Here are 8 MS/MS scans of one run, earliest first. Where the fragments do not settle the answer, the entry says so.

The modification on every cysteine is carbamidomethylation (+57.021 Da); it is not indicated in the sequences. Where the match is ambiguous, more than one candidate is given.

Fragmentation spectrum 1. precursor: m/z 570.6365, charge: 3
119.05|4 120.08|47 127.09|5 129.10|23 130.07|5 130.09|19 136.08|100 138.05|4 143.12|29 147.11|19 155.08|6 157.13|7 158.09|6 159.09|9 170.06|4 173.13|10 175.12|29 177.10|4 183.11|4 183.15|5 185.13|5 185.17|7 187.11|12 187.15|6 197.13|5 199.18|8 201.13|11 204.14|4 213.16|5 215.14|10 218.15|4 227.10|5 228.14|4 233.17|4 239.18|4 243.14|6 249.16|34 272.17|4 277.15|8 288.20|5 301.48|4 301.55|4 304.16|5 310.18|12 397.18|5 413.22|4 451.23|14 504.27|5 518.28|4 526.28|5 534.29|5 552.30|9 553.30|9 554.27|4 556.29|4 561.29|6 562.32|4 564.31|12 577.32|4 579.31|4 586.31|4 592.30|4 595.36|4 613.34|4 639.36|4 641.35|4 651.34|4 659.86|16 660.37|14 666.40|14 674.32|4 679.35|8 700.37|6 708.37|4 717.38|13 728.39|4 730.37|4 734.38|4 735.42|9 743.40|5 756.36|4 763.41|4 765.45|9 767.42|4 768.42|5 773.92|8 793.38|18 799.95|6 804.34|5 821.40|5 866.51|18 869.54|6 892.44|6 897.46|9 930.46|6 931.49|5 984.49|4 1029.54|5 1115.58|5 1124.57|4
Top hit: YLDFK[Methyl]VTEGSFVYK (0.80); else something else (0.20)
Explained peaks: imm(F) = 120.08; y1-H2O = 129.10; y1-NH3 = 130.09; imm(Y) = 136.08; y1 = 147.11; a2 = 249.16; b2 = 277.15; y2 = 310.18; y10-H2O²⁺ = 577.32; y11-NH3²⁺ = 651.34; y11²⁺ = 659.86; y6 = 700.37; y12-H2O²⁺ = 708.37; y12²⁺ = 717.38; b6-NH3 = 763.41; y13²⁺ = 773.92; y8 = 930.46; y9 = 1029.54

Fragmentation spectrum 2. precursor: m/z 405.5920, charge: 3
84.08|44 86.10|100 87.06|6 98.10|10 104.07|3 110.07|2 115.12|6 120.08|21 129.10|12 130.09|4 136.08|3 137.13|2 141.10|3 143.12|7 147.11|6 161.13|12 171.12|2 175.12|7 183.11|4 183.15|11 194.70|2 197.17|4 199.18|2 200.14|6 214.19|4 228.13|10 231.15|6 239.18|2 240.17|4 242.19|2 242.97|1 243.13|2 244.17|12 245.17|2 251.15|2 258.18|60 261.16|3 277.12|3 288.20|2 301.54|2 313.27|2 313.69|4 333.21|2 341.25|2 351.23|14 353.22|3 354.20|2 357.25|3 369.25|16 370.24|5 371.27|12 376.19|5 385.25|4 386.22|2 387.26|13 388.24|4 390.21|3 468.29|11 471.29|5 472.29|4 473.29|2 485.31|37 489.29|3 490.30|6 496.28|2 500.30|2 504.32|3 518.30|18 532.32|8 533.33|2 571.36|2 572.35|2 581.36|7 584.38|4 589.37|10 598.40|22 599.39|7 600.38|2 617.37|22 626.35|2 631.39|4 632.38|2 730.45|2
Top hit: KIEFVLNLPK[Methyl] (0.70); else something else (0.30)
Explained peaks: imm(K-NH3) = 84.08; imm(L/I) = 86.10; imm(N) = 87.06; imm(F) = 120.08; y1-H2O = 143.12; y1 = 161.13; int. LN-CO = 200.14; a2 = 214.19; int. LN = 228.13; y2-H2O = 240.17; b2 = 242.19; int. IE = 243.13; y2 = 258.18; b3-H2O = 353.22; y3 = 371.27; int. EFV = 376.19; int. IEF = 390.21; y4-NH3 = 468.29; y4 = 485.31; b4 = 518.30; y5-NH3 = 581.36; a5 = 589.37; y5 = 598.40; b5 = 617.37; b6 = 730.45

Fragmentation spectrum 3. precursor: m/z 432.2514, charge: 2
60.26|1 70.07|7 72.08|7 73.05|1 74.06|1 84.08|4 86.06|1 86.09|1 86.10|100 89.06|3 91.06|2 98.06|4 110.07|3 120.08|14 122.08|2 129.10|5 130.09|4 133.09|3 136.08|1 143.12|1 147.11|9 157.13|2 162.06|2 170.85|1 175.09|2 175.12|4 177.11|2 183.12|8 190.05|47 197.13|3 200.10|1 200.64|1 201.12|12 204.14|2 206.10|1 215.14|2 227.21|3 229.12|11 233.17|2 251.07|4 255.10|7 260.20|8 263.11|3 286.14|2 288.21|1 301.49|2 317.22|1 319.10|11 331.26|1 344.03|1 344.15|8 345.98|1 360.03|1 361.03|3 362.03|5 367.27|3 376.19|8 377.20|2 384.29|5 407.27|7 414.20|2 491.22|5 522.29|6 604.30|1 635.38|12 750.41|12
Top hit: LDDLFLK (0.70); else LDLDFLK (0.10); else something else (0.20)
Explained peaks (first sequence): imm(K-NH3) = 84.08; imm(L/I) = 86.10; imm(F) = 120.08; y1-H2O = 129.10; y1-NH3 = 130.09; y1 = 147.11; a2 = 201.12; b2 = 229.12; y2 = 260.20; b3 = 344.15; int. DLF = 376.19; y3 = 407.27; int. DDLF = 491.22; b5 = 604.30; y5 = 635.38; y6 = 750.41

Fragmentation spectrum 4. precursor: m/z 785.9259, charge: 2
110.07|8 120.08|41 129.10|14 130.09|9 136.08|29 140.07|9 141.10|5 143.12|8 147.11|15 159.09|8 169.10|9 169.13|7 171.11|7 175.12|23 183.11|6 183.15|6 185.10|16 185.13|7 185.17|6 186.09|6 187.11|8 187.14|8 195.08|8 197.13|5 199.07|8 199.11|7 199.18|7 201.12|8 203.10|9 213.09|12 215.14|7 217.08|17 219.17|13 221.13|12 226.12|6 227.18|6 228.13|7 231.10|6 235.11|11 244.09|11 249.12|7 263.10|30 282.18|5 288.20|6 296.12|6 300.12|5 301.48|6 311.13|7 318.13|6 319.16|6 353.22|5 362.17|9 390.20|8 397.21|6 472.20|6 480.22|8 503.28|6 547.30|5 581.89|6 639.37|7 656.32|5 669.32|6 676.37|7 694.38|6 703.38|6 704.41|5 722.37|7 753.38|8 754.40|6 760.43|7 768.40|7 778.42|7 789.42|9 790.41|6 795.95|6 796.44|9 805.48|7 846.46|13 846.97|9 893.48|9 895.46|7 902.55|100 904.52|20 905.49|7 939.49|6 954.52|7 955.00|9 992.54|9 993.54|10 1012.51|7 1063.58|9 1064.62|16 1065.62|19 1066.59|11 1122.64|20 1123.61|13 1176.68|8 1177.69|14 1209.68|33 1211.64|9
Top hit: FDVSGYPTLK[Formyl]IFR (0.85); else something else (0.15)
Precursor error: +11.5 ppm; Backbone bonds with an ion: 7 of 12; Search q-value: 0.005; Protein match: Protein disulfide-isomerase A4 (PDIA4, P13667); Location: 247-259; Organism: Homo sapiens
Explained peaks: imm(F) = 120.08; imm(Y) = 136.08; y1 = 175.12; a2 = 235.11; b2 = 263.10; b3 = 362.17; y12-H2O²⁺ = 703.38; y6 = 805.48; y7 = 902.55; y8 = 1065.62; y9 = 1122.64; y10 = 1209.68

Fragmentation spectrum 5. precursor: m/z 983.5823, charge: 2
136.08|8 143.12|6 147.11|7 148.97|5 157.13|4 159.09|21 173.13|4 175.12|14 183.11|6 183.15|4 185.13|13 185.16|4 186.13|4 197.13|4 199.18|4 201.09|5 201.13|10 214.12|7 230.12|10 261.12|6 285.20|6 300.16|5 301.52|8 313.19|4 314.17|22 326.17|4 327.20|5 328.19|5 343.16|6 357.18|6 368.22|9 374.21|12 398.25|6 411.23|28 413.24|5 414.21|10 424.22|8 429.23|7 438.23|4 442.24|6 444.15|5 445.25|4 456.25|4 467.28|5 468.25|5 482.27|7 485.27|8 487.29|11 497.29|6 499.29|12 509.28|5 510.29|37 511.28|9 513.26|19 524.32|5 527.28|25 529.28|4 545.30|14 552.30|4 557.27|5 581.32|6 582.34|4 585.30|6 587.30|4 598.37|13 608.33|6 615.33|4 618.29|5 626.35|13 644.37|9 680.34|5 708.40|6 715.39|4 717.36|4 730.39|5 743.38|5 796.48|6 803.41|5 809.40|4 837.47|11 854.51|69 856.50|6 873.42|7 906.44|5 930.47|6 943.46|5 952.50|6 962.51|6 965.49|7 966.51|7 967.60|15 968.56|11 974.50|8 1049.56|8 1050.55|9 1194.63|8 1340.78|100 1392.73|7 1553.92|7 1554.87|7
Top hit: IAEVGGVPYLLPLVNQK[Formyl]K (0.85); else something else (0.15)
Precursor error: +10.2 ppm; Backbone bonds with an ion: 10 of 17; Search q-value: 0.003; Protein match: Ester hydrolase C11orf54 (C11orf54, Q9H0W9); Location: 59-76; Organism: Homo sapiens
Explained peaks: imm(Y) = 136.08; y1 = 147.11; a2 = 157.13; b2 = 185.13; int. VGG = 214.12; int. AEV = 300.16; b3 = 314.17; int. LVN = 327.20; int. EVGG = 343.16; int. AEVG = 357.18; int. PYL = 374.21; b4 = 413.24; a6 = 499.29; b6 = 527.28; y4 = 545.30; b7-H2O = 608.33; b7 = 626.35; y5 = 644.37; int. PLVNQK[Formyl] = 708.40; y7-NH3 = 837.47; y7 = 854.51; y8 = 967.60; y11 = 1340.78; y14 = 1553.92

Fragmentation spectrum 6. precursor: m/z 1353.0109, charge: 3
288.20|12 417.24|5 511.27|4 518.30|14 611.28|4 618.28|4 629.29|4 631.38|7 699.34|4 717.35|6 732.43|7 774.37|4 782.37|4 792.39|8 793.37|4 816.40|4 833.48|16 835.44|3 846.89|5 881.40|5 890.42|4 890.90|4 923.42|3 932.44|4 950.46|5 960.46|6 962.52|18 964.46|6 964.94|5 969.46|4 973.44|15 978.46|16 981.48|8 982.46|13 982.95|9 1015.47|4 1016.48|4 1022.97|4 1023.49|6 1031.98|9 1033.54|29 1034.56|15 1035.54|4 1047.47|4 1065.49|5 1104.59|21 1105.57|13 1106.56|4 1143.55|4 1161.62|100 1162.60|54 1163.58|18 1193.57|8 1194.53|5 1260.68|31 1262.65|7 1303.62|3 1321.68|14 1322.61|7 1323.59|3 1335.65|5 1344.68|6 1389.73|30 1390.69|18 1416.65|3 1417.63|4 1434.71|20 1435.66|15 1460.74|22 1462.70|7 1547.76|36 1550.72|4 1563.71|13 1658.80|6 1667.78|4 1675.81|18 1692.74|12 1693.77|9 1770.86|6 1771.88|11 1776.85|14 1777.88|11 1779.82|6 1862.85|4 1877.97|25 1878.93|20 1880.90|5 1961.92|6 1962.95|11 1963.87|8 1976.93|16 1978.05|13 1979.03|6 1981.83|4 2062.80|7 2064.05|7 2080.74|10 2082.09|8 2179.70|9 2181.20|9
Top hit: none found

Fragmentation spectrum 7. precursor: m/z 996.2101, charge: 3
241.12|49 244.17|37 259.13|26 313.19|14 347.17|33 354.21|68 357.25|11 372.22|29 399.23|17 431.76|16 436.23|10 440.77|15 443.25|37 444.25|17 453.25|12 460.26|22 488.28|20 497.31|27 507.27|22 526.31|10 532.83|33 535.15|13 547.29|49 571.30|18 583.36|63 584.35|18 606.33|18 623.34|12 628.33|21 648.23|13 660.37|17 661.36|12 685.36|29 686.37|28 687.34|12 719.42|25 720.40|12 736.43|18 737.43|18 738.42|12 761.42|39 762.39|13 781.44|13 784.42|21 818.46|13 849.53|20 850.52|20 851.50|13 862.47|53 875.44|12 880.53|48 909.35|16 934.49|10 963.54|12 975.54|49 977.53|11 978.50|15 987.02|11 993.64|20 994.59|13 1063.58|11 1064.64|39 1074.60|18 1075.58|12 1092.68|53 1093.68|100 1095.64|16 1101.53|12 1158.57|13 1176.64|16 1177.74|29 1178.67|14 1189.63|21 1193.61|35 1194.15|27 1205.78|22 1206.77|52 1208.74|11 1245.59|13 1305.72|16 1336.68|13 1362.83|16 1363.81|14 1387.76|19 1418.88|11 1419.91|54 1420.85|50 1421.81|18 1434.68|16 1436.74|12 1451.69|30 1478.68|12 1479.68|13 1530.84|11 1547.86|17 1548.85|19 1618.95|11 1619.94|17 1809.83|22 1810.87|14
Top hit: K[Methyl]QNVVPTVLALGSDVDM[Oxidation]DVLTTLSLGDR (0.75); else something else (0.25)
Explained peaks: int. NVV = 313.19; y3 = 347.17; b8-H2O²⁺ = 431.76; b8²⁺ = 440.77; y9²⁺ = 488.28; b9²⁺ = 497.31; b10²⁺ = 532.83; y5 = 547.29; b5 = 583.36; y6 = 660.37; y7 = 761.42; b7 = 781.44; y8 = 862.47; b8 = 880.53; y9 = 975.54; b10 = 1064.64; y10 = 1074.60; b11 = 1177.74; y11 = 1189.63; y23-H2O²⁺ = 1193.61; y12 = 1336.68; y13-NH3 = 1434.68; y13 = 1451.69; y17 = 1809.83

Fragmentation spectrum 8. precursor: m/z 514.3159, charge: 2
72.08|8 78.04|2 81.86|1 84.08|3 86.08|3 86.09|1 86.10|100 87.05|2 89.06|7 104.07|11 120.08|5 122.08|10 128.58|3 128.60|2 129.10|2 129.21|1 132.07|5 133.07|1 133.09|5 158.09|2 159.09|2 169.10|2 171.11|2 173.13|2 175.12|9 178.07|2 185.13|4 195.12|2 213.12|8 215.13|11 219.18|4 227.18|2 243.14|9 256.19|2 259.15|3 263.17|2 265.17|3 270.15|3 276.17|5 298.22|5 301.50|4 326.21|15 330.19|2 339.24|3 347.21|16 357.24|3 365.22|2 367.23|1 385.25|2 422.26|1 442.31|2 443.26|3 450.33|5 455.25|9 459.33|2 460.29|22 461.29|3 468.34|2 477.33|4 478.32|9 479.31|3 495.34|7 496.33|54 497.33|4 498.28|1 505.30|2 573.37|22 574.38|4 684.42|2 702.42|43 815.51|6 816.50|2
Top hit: [Formyl]-ALIEILATR (0.90)
Precursor error: +9.6 ppm; Backbone bonds with an ion: 7 of 8; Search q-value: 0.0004; Protein match: Annexin A6 (ANXA6, P08133); Location: 457-465; Organism: Homo sapiens
Explained peaks: imm(L/I) = 86.10; y1-NH3 = 158.09; y1 = 175.12; a2 = 185.13; b2-H2O = 195.12; b2 = 213.12; int. LI = 227.18; int. IE = 243.14; y2 = 276.17; a3 = 298.22; b3 = 326.21; y3-NH3 = 330.19; y3 = 347.21; y4-NH3 = 443.26; b4 = 455.25; y4 = 460.29; precursor-H2O²⁺ = 505.30; y5 = 573.37; y6-H2O = 684.42; y6 = 702.42; y7 = 815.51

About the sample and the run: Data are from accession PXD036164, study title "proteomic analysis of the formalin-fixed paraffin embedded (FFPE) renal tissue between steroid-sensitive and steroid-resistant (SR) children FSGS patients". Species: Homo sapiens. Sample details: material: kidney biopsy, formalin-fixed paraffin-embedded; clinical group: focal segmental glomerulosclerosis (children). Peptides were produced with trypsin as the protease. Acquired on Q Exactive HF with HCD.